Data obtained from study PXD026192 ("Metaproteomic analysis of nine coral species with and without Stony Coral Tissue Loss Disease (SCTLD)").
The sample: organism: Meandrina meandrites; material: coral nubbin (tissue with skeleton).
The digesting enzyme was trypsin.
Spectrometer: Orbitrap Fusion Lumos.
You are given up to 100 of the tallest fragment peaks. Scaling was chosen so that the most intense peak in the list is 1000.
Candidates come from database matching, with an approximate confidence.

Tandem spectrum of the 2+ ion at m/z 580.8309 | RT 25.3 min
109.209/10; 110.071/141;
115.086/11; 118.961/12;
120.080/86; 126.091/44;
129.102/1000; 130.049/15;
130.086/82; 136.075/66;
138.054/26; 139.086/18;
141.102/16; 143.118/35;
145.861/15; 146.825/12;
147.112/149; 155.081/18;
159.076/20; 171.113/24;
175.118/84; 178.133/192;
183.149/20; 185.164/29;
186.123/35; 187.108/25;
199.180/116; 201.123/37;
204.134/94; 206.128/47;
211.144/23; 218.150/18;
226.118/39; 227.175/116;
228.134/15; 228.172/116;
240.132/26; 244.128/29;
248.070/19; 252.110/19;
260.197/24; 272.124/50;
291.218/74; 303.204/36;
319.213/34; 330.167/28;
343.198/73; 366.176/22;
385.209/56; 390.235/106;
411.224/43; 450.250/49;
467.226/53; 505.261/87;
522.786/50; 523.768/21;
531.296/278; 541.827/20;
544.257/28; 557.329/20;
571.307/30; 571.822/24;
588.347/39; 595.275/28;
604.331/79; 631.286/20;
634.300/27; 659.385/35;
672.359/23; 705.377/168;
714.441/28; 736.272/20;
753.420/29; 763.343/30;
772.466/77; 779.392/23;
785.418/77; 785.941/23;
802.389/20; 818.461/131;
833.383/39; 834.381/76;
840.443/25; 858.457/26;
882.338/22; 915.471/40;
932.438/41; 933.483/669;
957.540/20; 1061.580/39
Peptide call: VKDLTSE(+14.02)AVGK [fairly high, 85%]
PTMs: methylation on E7
Chemical formula: C50H89N13O18
Theoretical neutral mass: 1159.6449 Da
Order taken from the database: S6-A8
Annotation: 129.102 is y(1)-H2O, 130.086 is y(1)-NH3, 147.112 is y(1), 186.123 is y(2)-H2O, 187.108 is y(2)-NH3, 204.134 is y(2), 211.144 is b(2)-NH3, 228.134 is internal AVG, 228.172 is b(2), 303.204 is y(3), 330.167 is internal DLT, 343.198 is b(3), 385.209 is b(7)-H2O++, 522.786 is y(10)-NH3++, 531.296 is y(10)++, 557.329 is b(5), 571.822 is precursor-H2O++, 604.331 is y(6), 705.377 is y(7), 818.461 is y(8), 840.443 is b(8)-H2O, 858.457 is b(8), 915.471 is y(9)-H2O, 933.483 is y(9), 1061.580 is y(10)